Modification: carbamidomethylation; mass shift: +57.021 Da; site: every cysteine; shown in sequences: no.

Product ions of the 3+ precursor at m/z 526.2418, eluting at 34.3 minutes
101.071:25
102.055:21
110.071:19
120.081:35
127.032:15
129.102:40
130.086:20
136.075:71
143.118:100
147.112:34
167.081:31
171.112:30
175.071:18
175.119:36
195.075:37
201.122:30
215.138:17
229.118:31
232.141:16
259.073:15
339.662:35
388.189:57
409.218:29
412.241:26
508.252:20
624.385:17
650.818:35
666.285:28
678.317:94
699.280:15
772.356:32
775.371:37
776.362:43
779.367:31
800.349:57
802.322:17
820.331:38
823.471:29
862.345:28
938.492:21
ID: EM[+15.9949]GVEHVICANSSK (confidence 0.90)
PTMs: oxidation on M2; Elemental formula: C63H105N19O24S2; Mass error: +0.9 ppm; Intensity explained: 21%; Bonds covered: 6 of 13; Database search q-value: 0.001; Species: Marchantia polymorpha
Peak assignments:
a1	102.06
H immonium	110.07
y1-18	129.10
y1-17	130.09
y1	147.11
b2-18	259.07
y9(2+)	508.25
y12(2+)	650.82
y6	666.29
b6	699.28
y7	779.37
Apparently also in the isolation window: DSERPSQPPGDSFR, charge 3, m/z 525.58; its peaks: y1 175.12, y3 409.22, y6 678.32, y7 775.37, b7 800.35

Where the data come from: The analysed material came from Marchantia polymorpha. Conditions of this sample: run type: fraction series; material: thallus with rhizoids; pooled conditions: Tak-1, Tak-2, Mpfer-1, Mpmri-1; extract: strong cation exchange fractionation; fraction: SCX fraction 7. Proteolytic enzyme: trypsin. Instrument used: Q Exactive Plus. Fragmentation used: HCD.